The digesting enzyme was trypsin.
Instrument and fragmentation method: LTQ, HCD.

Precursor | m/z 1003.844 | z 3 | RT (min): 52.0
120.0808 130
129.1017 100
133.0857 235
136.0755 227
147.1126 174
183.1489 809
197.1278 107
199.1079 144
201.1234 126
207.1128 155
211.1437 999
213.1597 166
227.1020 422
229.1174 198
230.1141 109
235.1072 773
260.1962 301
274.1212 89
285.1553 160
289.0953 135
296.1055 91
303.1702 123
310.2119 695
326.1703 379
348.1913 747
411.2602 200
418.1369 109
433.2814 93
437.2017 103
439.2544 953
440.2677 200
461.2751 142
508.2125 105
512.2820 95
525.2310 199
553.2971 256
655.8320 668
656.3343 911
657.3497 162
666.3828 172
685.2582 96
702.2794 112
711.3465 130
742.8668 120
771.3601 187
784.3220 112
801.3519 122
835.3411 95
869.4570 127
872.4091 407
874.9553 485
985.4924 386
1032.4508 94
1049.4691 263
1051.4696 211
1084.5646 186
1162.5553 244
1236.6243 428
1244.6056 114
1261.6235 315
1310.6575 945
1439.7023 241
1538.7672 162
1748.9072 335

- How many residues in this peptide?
  Residues: 27.

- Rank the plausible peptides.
  YAIIC[Carbamidomethyl]QENGLVPIVEPEVLTDGSHDIK (0.99)

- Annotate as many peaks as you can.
  y1+ = 147.11 | y2+ = 260.20 | y4+ = 512.28 | y6+ = 656.33 | y7+ = 771.36 | y8+ = 872.41 | y9+ = 985.49 | y10+ = 1084.56 | y12+ = 1310.66 | y12++ = 655.83 | y13+ = 1439.70 | y14+ = 1538.77 | y16+ = 1748.91 | y16++ = 874.96 | b2+ = 235.11 | b3+ = 348.19 | b4+ = 461.28 | b9+ = 1049.47 | b10+ = 1162.56 | b11+ = 1261.62 | y1-H2O+ = 129.10 | y13-H2O++ = 711.35 | b9-NH3+ = 1032.45 | b11-NH3+ = 1244.61 | a2+ = 207.11 | a4+ = 433.28 | internal-PI-CO = 183.15 | internal-VP = 197.13 | internal-EP-CO = 199.11 | internal-VE-CO = 201.12 | internal-PI = 211.14 | internal-LV = 213.16 | internal-EP = 227.10 | internal-VE = 229.12 | internal-IC[Carbamidomethyl] = 274.12 | internal-NGL = 285.16 | internal-C[Carbamidomethyl]Q = 289.10 | internal-LVP = 310.21 | internal-VEP = 326.17 | internal-C[Carbamidomethyl]QE = 418.14 | internal-PIVE = 439.25 | imm(Y) = 136.08

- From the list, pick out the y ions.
  y1, y2, y4, y6, y7, y8, y9, y10, y12, y13, y14 and y16.

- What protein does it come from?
  Fructose-bisphosphate aldolase 5, cytosolic (FBA5, O65581), residues 169 to 195.

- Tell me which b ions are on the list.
  b2, b3, b4, b9, b10 and b11.